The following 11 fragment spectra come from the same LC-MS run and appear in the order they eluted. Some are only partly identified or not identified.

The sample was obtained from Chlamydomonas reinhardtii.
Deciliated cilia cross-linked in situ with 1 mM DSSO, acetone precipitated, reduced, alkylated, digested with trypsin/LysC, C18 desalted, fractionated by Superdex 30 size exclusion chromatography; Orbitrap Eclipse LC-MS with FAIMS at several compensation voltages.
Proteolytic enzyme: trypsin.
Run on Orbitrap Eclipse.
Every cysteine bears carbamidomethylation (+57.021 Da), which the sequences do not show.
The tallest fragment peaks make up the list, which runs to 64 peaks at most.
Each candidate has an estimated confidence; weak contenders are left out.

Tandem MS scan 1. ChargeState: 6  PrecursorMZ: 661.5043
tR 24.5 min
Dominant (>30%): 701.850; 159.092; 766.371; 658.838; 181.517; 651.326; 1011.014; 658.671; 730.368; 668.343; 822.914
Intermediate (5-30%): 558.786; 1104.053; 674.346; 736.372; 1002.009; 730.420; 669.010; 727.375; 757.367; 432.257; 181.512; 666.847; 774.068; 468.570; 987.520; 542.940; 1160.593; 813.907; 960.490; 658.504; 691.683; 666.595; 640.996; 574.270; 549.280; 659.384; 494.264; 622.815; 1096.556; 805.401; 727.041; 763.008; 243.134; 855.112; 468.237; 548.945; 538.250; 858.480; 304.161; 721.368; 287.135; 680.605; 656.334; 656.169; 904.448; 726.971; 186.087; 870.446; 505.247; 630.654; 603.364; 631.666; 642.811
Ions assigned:
304.16  y2
432.26  y3
659.38  y6
730.42  y7
858.48  y8
987.52  y9
494.26  y9²⁺
558.79  y10²⁺
622.82  y11²⁺
651.33  y12²⁺
701.85  y13²⁺
468.24  y13³⁺
766.37  y14²⁺
822.91  y15²⁺
548.95  y15³⁺
538.25  b11²⁺
960.49  b18²⁺
1011.01  b19²⁺
674.35  b19³⁺
1104.05  b20²⁺
736.37  b20³⁺
1160.59  b21²⁺
774.07  b21³⁺
287.14  y2-NH3
642.81  y12-NH3²⁺
757.37  y14-H2O²⁺
870.45  y16-H2O²⁺
813.91  b16-NH3²⁺
1002.01  b19-H2O²⁺
658.50  p-H2O⁶⁺
658.67  p-NH3⁶⁺
186.09  internal AN
243.13  internal LE
159.09  imm. W
468.57  y13³⁺ M+1
549.28  y15³⁺ M+1
658.84  p-NH3⁶⁺ M+1
Match: VADSTHHANAAALKQQYLTWLLETGQEEQAGAVKER (prob. 90%)
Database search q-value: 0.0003

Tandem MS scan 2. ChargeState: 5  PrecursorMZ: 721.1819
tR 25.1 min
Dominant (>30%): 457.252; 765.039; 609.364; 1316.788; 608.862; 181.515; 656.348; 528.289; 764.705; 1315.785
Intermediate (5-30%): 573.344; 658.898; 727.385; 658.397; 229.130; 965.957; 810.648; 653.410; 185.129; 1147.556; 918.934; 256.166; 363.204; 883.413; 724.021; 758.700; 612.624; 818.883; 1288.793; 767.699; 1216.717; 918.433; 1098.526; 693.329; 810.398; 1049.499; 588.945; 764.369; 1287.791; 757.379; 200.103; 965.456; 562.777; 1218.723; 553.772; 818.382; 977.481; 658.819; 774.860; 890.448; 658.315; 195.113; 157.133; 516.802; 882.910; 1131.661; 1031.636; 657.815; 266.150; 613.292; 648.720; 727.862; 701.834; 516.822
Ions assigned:
457.25  y5
229.13  y5²⁺
528.29  y6
656.35  y7
727.39  y8
890.45  y9
977.48  y10
185.13  b2
256.17  b3
653.41  b7
1031.64  b11
573.34  b12²⁺
1216.72  b13
608.86  b13²⁺
1315.79  b14
658.40  b14²⁺
157.13  a2
1287.79  a14
200.10  internal AAG
266.15  internal PPA
363.20  internal PPPA
658.90  b14²⁺ M+1
1288.79  a14 M+1
1316.79  b14 M+1
Match: LAAAGLRPPALNAVPPPAPPSHGGASAWSYAQAPGAGR (prob. 90%)
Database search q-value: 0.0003

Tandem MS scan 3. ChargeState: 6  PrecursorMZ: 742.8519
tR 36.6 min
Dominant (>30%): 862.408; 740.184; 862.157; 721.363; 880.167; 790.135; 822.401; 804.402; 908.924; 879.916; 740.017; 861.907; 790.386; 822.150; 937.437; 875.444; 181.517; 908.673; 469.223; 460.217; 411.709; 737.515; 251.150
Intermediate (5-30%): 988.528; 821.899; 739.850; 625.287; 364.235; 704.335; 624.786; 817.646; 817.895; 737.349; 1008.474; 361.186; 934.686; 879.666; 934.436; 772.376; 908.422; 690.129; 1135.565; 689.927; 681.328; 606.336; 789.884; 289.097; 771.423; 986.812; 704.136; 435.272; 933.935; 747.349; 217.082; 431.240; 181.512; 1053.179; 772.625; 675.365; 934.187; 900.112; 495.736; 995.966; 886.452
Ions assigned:
431.24  y3
675.37  y5
804.40  y6
875.44  y7
988.53  y8
1135.57  y9
995.97  y17²⁺
900.11  y23³⁺
251.15  b2
364.24  b3
435.27  b4
606.34  b6
721.36  b7
361.19  b7²⁺
411.71  b8²⁺
937.44  b9
469.22  b9²⁺
1008.47  b10
704.34  b7-NH3
460.22  b9-H2O²⁺
495.74  b10-H2O²⁺
739.85  p-H2O⁶⁺
740.02  p-NH3⁶⁺
740.18  p-NH3⁶⁺ M+1
Match: LHLANGDTDACQAQCVTLLKHDPDNEEASIM(+15.99)LAELMFHK (prob. 90%)
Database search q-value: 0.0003

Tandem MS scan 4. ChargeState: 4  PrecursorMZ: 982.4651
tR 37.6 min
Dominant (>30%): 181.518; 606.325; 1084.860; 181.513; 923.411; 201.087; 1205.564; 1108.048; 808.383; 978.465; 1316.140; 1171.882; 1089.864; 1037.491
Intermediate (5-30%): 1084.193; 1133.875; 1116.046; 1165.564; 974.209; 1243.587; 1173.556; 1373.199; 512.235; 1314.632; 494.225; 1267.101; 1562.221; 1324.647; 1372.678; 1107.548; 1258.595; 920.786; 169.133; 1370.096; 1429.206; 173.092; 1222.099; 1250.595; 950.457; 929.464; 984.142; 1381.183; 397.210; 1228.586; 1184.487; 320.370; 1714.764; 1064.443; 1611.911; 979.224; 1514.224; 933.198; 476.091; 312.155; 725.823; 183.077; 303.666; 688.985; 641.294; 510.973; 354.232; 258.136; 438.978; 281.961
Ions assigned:
606.33  y6
303.67  y6²⁺
808.38  y8
923.41  y9
1184.49  y11
201.09  b2
1429.21  b26²⁺
183.08  b2-H2O
397.21  b4-H2O
512.24  b5-H2O
1250.60  b23-NH3²⁺
173.09  a2
312.16  internal DPV
Match: EALTDMPPRAEEELDPVTLHNSALINM(+15.99)DSDPTGGFK (prob. 40%); else EALTDM(+15.99)PPRAEEELDPVTLHNSALINMDSDPTGGFK (prob. 20%)
Positional isomers that this scan does not fully resolve.

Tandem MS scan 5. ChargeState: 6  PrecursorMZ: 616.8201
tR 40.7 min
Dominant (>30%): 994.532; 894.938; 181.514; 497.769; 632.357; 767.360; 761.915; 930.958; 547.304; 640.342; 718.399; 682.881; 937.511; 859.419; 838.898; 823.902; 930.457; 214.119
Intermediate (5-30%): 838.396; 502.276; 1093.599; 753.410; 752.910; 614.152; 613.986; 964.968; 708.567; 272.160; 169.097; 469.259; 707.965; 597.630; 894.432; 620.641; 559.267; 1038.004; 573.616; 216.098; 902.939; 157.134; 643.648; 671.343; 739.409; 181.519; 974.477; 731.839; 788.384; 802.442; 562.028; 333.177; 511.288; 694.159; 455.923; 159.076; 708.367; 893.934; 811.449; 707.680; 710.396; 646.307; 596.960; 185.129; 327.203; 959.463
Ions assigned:
333.18  y3
640.34  y6
739.41  y7
937.51  y9
469.26  y9²⁺
994.53  y10
497.77  y10²⁺
1093.60  y11
547.30  y11²⁺
632.36  y13²⁺
682.88  y14²⁺
718.40  y15²⁺
761.92  y16²⁺
811.45  y17²⁺
214.12  b3
327.20  b4
838.40  b16²⁺
559.27  b16³⁺
894.94  b17²⁺
596.96  b17³⁺
930.46  b18²⁺
620.64  b18³⁺
1038.00  b20²⁺
752.91  y16-H2O²⁺
802.44  y17-H2O²⁺
964.97  b19-H2O²⁺
613.99  p-NH3⁶⁺
157.13  internal AI-CO
159.08  internal AS
185.13  internal AI
216.10  internal SQ
272.16  internal IAS
614.15  p-NH3⁶⁺ M+1
753.41  y16-H2O²⁺ M+1
838.90  b16²⁺ M+1
930.96  b18²⁺ M+1
Match: AAAINCLAHIASHSEELASQVSATGLVGPTVGHLADK (prob. 90%)
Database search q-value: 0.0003

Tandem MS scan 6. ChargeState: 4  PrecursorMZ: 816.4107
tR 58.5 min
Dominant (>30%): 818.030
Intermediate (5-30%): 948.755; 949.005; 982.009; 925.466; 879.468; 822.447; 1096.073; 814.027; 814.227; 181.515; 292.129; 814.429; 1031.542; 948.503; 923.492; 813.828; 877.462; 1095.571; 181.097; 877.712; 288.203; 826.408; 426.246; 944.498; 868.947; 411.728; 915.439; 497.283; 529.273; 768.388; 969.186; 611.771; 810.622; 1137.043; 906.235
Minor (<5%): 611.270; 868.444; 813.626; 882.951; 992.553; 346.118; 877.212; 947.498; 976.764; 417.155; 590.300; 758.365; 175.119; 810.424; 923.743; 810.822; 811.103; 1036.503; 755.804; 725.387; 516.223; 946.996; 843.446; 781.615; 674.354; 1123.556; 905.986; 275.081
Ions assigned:
175.12  y1
426.25  y4
497.28  y5
725.39  y7
822.45  y8
411.73  y8²⁺
879.47  y9
992.55  y10
768.39  y22³⁺
275.08  b2
346.12  b3
417.16  b4
516.22  b5
Match: NCAAVTFVPASHFSPLELEEALGPEVAPGPR (prob. 90%)
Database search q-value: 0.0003

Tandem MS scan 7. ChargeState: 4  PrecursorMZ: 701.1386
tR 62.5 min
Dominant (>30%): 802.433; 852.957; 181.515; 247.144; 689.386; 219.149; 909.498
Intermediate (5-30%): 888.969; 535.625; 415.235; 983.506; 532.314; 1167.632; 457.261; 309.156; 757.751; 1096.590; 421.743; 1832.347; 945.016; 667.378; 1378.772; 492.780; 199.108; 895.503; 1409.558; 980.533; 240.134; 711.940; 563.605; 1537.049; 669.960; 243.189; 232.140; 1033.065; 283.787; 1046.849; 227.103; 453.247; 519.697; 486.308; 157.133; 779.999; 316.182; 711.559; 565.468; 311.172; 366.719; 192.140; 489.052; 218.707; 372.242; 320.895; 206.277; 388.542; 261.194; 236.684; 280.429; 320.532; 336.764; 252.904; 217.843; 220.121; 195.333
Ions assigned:
232.14  y2
983.51  y8
1096.59  y9
1167.63  y10
689.39  y12²⁺
802.43  y14²⁺
852.96  y15²⁺
909.50  y16²⁺
945.02  y17²⁺
980.53  y18²⁺
247.14  b2
532.31  b5
415.24  b4-H2O
895.50  b10-H2O
219.15  a2
199.11  internal TP
227.10  internal PE
240.13  internal PAA
311.17  internal PAAA
453.25  internal PAAAAA
Match: VFVSVPAAAAAITPEPLALSHEVWLGR (prob. 90%)
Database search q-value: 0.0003

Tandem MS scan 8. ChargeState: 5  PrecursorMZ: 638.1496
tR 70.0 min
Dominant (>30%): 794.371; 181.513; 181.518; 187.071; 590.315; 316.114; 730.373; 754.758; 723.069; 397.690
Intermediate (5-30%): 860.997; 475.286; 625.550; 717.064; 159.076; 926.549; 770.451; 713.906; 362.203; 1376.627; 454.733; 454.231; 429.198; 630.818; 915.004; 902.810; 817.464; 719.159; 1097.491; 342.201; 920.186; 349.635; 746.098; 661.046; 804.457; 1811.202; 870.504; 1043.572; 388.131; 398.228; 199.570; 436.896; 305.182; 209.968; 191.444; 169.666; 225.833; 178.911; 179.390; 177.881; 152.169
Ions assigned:
305.18  y3
362.20  y4
475.29  y5
590.32  y6
794.37  y8
397.69  y8²⁺
454.23  y9²⁺
920.19  y25³⁺
187.07  b2
316.11  b3
429.20  b4
723.07  b19³⁺
817.46  b22³⁺
730.37  y8-CH4SO
1043.57  y11-CH4SO
159.08  a2
342.20  internal LLD
454.73  y9²⁺ M+1
Match: ADELLDLVWKPIHSVHLISLIGM(+15.99)DLGGTK (prob. 90%)
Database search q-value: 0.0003

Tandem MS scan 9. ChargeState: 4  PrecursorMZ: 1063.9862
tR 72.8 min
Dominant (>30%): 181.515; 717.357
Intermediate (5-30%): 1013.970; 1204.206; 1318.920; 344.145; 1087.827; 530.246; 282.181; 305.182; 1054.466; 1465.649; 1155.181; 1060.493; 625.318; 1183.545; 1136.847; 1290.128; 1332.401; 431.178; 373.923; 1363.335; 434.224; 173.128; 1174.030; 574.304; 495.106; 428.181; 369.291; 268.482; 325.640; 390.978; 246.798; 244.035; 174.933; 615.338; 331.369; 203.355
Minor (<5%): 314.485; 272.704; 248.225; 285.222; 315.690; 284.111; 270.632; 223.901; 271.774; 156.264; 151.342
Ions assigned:
305.18  y3
434.22  y4
717.36  y6
1465.65  y13
1013.97  y18²⁺
1155.18  y31³⁺
1204.21  y32³⁺
530.25  b5
282.18  b3-H2O
625.32  b6-H2O
344.15  internal IDD
431.18  internal SIDD
Match: VSIDDIFGFVCDDKGVCEAVPDVHLSEGMCAIPWETGK (prob. 60%)

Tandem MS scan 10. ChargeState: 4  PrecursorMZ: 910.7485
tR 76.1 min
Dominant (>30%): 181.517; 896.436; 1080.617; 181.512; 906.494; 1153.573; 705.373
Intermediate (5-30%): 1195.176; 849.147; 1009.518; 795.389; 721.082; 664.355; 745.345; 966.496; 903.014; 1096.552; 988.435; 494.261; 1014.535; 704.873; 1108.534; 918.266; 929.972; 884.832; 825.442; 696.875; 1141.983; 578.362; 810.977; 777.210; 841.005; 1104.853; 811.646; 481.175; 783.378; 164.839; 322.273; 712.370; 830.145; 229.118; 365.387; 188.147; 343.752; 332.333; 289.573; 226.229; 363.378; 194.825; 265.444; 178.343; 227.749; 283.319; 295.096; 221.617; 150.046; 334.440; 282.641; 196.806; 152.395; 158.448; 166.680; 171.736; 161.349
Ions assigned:
494.26  y4
795.39  y7
896.44  y8
1009.52  y9
1096.55  y10
1153.57  y11
903.01  b17²⁺
1080.62  b20²⁺
906.49  p-NH3⁴⁺
Match: VKVLAPEVEGNEKLIGQLLEVEVGSLTDSVAEFK (prob. 60%)

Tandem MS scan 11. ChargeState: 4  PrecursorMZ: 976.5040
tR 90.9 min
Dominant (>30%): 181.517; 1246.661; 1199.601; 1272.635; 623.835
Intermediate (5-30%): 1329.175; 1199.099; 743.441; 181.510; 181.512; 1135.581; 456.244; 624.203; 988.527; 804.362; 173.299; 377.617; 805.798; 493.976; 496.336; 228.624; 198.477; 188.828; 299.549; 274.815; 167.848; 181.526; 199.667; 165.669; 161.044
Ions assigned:
743.44  y6
1246.66  y10
623.84  y10²⁺
456.24  b4
988.53  b18²⁺
1199.10  b21²⁺
1272.64  b22²⁺
1329.18  b23²⁺
1199.60  b21²⁺ M+1
Match: DINLILSHIDVDRDGLVSYEEFIPVCFQVLVER (prob. 60%)